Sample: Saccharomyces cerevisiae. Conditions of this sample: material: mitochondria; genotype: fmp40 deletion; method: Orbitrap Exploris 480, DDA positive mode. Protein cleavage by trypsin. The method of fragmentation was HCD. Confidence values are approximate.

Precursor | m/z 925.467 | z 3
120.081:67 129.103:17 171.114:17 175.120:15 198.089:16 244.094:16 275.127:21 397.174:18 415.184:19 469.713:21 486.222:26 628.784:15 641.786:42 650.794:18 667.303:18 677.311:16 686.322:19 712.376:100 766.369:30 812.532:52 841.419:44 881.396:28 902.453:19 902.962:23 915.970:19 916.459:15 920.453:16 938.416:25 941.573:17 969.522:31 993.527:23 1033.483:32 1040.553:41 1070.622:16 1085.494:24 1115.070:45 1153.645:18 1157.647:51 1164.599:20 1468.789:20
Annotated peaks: y7 = 812.532, y8 = 941.573, y9 = 1070.622, y10 = 1157.647, b9 = 1033.483, y1-H2O = 129.103
Potential peptides:
1. MLMELNMAVPTSEAVSEEPIQLTIK, weak, 60%
Measured neutral mass: 2773.379 Da